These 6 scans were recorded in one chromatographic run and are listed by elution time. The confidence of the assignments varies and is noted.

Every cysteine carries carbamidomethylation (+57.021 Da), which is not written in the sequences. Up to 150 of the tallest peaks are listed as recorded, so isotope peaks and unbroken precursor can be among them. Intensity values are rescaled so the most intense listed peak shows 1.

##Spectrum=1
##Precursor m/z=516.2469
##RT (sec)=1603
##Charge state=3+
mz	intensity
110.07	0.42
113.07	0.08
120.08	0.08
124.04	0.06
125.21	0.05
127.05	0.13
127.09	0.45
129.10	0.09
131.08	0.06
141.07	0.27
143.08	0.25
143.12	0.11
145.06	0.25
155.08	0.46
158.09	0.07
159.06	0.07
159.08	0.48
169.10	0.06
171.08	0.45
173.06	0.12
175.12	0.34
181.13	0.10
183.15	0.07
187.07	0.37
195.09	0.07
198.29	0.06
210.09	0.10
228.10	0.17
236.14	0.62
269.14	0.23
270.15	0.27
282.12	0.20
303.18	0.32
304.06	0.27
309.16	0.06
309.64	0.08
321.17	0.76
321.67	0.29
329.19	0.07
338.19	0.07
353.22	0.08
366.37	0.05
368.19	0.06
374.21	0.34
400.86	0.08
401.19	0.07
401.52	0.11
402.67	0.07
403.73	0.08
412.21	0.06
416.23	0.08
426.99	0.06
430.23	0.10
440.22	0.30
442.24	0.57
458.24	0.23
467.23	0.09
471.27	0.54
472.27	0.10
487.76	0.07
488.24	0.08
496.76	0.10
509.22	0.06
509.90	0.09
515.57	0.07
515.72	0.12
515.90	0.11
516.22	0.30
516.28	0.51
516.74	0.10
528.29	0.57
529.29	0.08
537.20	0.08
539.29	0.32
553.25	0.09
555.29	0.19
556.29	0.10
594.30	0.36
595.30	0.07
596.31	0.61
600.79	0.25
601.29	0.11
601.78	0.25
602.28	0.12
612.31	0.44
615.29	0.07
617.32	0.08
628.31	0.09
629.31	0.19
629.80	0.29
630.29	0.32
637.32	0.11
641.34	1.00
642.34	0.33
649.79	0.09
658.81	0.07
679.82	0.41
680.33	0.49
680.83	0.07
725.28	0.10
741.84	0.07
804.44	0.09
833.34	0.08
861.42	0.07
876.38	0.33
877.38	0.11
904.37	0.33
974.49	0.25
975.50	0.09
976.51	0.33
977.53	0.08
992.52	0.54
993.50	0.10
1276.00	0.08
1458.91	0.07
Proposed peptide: DGTSGHP(ox)GP(ox)IGPP(ox)GPR (40%) / DGTSGHP(ox)GPIGP(ox)P(ox)GPR (20%) / DGTSGHP(ox)GPIGPP(ox)GP(ox)R (10%) / something else (30%)
These differ only in where the modification sits.
Peak labels (best match): 175.12 y1; 329.19 y3; 442.24 y4; 539.29 y5; 270.15 y5++; 596.31 y6; 992.52 y10; 496.76 y10++; 637.32 y13++; 173.06 b2; 725.28 b8; 553.25 b12++; 158.09 y1-NH3; 628.31 y13-H2O++; 537.20 b6-H2O; 145.06 a2; 282.12 int(SGH); 110.07 imm(H)

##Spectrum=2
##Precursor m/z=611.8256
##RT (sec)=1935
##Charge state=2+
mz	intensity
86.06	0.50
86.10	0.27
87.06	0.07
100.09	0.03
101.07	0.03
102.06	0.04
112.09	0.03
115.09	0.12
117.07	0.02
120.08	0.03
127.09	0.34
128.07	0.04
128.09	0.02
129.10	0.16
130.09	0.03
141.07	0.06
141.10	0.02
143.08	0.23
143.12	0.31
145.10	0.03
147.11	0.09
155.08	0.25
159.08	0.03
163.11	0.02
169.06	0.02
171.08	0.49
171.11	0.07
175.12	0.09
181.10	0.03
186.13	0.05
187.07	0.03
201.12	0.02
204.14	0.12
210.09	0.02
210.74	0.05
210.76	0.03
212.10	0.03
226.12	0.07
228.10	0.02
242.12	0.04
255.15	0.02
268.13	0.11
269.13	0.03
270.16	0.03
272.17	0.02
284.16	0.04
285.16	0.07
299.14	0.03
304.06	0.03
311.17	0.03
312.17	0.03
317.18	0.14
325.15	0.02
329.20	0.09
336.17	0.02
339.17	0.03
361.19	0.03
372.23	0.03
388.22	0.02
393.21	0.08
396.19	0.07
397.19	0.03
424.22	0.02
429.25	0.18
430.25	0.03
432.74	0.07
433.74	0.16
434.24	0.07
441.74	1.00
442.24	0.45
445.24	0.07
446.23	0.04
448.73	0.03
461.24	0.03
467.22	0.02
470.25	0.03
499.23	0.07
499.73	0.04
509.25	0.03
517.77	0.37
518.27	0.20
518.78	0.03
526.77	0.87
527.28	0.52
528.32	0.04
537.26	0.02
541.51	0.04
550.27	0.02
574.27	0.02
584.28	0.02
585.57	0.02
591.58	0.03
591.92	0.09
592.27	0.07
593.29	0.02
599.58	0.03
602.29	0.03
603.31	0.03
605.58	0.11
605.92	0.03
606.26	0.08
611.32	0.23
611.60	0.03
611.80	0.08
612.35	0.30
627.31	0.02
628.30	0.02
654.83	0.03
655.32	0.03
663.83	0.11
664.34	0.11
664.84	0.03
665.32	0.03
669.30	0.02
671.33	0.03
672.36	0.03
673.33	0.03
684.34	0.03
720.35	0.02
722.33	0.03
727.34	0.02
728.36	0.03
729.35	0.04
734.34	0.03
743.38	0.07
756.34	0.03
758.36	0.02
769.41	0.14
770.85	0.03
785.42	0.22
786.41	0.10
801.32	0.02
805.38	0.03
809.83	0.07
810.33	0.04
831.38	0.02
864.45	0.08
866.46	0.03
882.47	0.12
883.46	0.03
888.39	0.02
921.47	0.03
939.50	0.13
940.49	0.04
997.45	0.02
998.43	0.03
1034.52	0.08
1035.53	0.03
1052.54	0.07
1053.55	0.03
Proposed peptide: GLP(ox)GP(ox)P(ox)GAVGPAGK (60%) / GLP(ox)GPP(ox)GAVGP(ox)AGK (10%) / something else (30%)
These differ only in where the modification sits.
Peak labels (best match): 147.11 y1; 204.14 y2; 372.23 y4; 429.25 y5; 528.32 y6; 769.41 y9; 882.47 y10; 441.74 y10++; 939.50 y11; 470.25 y11++; 1052.54 y12; 526.77 y12++; 171.11 b2; 284.16 b3; 129.10 y1-H2O; 130.09 y1-NH3; 186.13 y2-H2O; 143.12 a2; 603.31 precursor-NH3++; 226.12 int(GPA); 242.12 int(P(ox)GA); 285.16 int(GAVG); 86.10 imm(L/I); 442.24 y10++ iso1; 527.28 y12++ iso1; 883.46 y10 iso1

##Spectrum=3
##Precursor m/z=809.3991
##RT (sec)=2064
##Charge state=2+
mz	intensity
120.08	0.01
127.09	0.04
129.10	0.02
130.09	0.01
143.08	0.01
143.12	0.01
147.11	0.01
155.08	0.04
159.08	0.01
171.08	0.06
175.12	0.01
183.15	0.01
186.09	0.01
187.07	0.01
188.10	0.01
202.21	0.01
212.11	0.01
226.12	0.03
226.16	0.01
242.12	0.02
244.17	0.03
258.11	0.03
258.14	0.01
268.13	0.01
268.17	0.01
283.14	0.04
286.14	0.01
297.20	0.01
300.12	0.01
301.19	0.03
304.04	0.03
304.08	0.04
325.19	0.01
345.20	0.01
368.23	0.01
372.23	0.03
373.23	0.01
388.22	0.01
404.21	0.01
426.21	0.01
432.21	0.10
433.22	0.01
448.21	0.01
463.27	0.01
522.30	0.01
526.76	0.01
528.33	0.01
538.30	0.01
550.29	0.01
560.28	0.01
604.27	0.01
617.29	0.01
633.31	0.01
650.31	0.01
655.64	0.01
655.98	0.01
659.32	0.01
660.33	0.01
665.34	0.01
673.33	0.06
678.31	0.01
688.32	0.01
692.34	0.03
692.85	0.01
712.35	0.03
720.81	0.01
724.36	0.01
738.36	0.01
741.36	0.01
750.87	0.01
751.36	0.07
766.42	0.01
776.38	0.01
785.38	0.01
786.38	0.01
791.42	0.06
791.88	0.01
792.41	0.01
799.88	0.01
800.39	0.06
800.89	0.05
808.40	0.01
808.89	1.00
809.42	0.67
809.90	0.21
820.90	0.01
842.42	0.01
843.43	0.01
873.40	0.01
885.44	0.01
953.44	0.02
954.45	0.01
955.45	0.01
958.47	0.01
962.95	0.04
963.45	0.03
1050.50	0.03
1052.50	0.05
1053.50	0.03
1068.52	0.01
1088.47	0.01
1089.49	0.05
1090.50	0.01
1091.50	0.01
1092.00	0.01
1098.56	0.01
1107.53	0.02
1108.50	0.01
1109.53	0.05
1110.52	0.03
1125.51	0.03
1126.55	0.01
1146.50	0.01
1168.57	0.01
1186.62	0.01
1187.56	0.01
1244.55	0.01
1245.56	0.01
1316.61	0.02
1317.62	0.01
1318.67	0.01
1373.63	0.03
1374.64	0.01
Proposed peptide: GP(ox)AGPIGPP(ox)GPAGQP(ox)GDK (50%) / GPAGP(ox)IGPP(ox)GPAGQP(ox)GDK (20%) / something else (30%)
These differ only in where the modification sits.
Peak labels (best match): 147.11 y1; 432.21 y4; 560.28 y5; 617.29 y6; 688.32 y7; 785.38 y8; 842.42 y9; 1052.50 y11; 526.76 y11++; 1109.53 y12; 660.33 y14++; 724.36 y16++; 171.08 b2; 242.12 b3; 129.10 y1-H2O; 130.09 y1-NH3; 1091.50 y12-H2O; 1168.57 b14-H2O; 143.08 a2; 800.39 precursor-H2O++; 226.12 int(AGP); 283.14 int(GPAG); 433.22 y4 iso1; 786.38 y8 iso1; 800.89 precursor-H2O++ iso1; 1053.50 y11 iso1; 1110.52 y12 iso1

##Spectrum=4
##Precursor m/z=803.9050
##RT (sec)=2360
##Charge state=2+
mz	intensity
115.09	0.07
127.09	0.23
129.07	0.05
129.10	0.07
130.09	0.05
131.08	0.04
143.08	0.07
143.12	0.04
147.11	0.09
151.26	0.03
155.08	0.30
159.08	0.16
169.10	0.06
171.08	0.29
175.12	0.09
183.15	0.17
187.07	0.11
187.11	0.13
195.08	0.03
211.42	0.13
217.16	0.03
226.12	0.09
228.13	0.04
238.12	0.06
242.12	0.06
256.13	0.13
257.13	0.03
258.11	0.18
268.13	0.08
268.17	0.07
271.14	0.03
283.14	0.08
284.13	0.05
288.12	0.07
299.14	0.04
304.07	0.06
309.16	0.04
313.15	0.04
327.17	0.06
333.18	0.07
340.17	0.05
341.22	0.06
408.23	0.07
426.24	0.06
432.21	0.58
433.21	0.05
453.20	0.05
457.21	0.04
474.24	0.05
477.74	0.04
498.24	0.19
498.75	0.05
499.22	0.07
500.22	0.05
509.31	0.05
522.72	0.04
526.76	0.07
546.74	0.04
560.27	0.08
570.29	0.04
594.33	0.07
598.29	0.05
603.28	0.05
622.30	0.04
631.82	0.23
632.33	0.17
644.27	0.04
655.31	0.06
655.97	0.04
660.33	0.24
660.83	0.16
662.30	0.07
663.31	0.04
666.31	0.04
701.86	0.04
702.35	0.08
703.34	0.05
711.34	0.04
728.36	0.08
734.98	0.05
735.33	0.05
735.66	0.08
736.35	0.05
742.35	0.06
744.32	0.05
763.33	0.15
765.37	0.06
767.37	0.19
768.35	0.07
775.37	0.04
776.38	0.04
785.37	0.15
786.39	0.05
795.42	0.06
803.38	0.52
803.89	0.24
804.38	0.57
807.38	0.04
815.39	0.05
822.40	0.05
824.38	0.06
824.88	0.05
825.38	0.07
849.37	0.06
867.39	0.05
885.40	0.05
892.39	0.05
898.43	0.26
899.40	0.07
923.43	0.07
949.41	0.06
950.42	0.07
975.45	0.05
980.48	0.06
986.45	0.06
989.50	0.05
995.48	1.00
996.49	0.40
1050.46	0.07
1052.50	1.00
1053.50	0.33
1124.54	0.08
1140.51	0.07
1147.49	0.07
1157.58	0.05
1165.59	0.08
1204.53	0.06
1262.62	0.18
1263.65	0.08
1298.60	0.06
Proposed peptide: not identified

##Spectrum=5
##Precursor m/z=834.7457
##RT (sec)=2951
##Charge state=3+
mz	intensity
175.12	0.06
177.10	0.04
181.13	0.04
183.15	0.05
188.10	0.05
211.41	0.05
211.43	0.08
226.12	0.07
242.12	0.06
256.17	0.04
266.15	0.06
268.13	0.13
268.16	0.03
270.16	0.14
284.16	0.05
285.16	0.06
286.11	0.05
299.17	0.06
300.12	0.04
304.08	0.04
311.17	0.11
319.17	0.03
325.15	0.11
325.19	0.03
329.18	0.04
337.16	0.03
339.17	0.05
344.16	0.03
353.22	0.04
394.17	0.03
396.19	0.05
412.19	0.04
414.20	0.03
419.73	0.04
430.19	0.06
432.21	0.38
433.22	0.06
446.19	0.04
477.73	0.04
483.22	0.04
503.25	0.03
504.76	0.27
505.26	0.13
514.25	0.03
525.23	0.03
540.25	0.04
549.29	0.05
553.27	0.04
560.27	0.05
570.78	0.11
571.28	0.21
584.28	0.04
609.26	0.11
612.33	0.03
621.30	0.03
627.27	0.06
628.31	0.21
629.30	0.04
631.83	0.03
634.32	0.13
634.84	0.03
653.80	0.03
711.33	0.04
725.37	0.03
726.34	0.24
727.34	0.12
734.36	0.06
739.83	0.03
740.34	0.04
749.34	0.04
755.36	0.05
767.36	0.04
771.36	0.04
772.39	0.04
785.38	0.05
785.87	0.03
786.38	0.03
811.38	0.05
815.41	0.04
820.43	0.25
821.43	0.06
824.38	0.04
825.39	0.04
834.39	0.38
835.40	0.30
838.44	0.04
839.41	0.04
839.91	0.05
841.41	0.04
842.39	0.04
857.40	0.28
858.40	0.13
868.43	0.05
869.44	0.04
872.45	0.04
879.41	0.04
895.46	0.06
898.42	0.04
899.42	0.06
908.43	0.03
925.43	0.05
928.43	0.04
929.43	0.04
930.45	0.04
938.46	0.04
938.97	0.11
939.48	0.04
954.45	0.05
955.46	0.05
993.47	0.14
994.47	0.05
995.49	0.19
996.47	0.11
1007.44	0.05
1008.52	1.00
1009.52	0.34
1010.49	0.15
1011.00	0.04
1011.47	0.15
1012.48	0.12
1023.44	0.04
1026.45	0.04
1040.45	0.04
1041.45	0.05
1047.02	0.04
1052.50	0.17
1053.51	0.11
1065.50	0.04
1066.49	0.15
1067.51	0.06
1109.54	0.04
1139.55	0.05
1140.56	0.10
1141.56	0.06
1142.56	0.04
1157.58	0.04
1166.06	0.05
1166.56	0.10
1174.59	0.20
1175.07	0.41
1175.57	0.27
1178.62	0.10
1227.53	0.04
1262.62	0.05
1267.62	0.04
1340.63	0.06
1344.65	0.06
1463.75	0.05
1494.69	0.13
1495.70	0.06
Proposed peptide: GPP(ox)GSAGSP(ox)GKDGLNGLP(ox)GPIGP(ox)P(ox)GP(ox)R (70%) / something else (30%)
Peak labels: 175.12 y1; 571.28 y5; 628.31 y6; 838.44 y8; 419.73 y8++; 895.46 y9; 1008.52 y10; 504.76 y10++; 1178.62 y12; 1010.49 y21++; 1174.59 y25++; 268.13 b3; 325.15 b4; 412.19 b5; 483.22 b6; 627.27 b8; 925.43 b11; 1040.45 b12; 1494.69 b17; 270.16 y2-H2O; 821.43 y8-NH3; 1109.54 y24-NH3++; 1166.06 y25-NH3++; 394.17 b5-H2O; 609.26 b8-H2O; 908.43 b11-NH3; 1023.44 b12-NH3; 653.80 b15-H2O++; 824.38 b19-NH3++; 284.16 int(GLP(ox)); 285.16 int(GLN); 299.17 int(P(ox)GK); 325.19 int(GPIG); 414.20 int(P(ox)GKD); 505.26 y10++ iso1; 1009.52 y10 iso1; 1011.00 y21++ iso1; 1166.56 y25-NH3++ iso1; 1495.70 b17 iso1

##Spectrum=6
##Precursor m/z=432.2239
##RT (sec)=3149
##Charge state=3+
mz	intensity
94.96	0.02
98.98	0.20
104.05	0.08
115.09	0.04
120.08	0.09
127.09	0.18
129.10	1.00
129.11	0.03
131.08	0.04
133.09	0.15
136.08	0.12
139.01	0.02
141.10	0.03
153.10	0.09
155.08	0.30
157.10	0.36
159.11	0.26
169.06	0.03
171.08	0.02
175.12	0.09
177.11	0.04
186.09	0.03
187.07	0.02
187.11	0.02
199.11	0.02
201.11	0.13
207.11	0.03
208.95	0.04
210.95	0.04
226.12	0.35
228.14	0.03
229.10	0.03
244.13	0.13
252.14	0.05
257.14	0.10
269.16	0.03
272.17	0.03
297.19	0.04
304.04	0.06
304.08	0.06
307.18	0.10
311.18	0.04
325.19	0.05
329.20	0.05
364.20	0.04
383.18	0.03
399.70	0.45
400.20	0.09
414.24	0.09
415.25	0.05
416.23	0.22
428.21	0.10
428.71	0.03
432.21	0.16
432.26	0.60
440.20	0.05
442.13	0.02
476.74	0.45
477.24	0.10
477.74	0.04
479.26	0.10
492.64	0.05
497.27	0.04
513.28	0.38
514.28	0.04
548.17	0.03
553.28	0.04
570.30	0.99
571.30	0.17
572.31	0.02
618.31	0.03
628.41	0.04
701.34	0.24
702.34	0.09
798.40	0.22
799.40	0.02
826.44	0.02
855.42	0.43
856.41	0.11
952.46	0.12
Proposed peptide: GVSVPGPMGPSGPR (99%)
Chemical formula: C55H91N17O17S
Theoretical neutral mass: 1293.6500 Da
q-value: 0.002
Peptide ends: one end was not made by the enzyme
Peak labels: 175.12 y1; 272.17 y2; 329.20 y3; 416.23 y4; 513.28 y5; 257.14 y5++; 570.30 y6; 701.34 y7; 798.40 y8; 399.70 y8++; 855.42 y9; 428.21 y9++; 952.46 y10; 476.74 y10++; 157.10 b2; 244.13 b3; 497.27 b6; 553.28 y6-NH3; 226.12 b3-H2O; 325.19 b4-H2O; 479.26 b6-H2O; 129.10 a2; 127.09 int(PG-CO); 155.08 int(PG); 159.11 int(VS-CO); 187.11 int(VS); 201.11 int(PM-CO); 229.10 int(PM); 252.14 int(PGP); 383.18 int(PGPM); 440.20 int(PGPMG); 104.05 imm(M); 129.11 imm(R); 400.20 y8++ iso1; 428.71 y9++ iso1; 477.24 y10++ iso1; 477.74 y10++ iso2; 514.28 y5 iso1; 571.30 y6 iso1; 572.31 y6 iso2; 702.34 y7 iso1; 799.40 y8 iso1

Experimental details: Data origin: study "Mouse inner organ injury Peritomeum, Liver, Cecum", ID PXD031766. The material is from Mus musculus. NHS-EZ-LINK biotin-labeled matrix pulled down with streptavidin; FASP digestion with Lys-C and trypsin; nano-LC C18 (HSS T3, 105 min gradient) on Q Exactive HF, data-dependent top 10, label-free quantification. Recorded for this sample: strain: C57BL/6J; genotype: wild type; material: peritoneum; site: original labeled patch; treatment: surface matrix labeling with NHS-biotin and distant injury; time: 24 hours post injury; extract: streptavidin pulldown of biotin-labeled matrix. Cleavage enzyme: trypsin. Spectra were acquired by HCD fragmentation; the instrument was Q Exactive HF.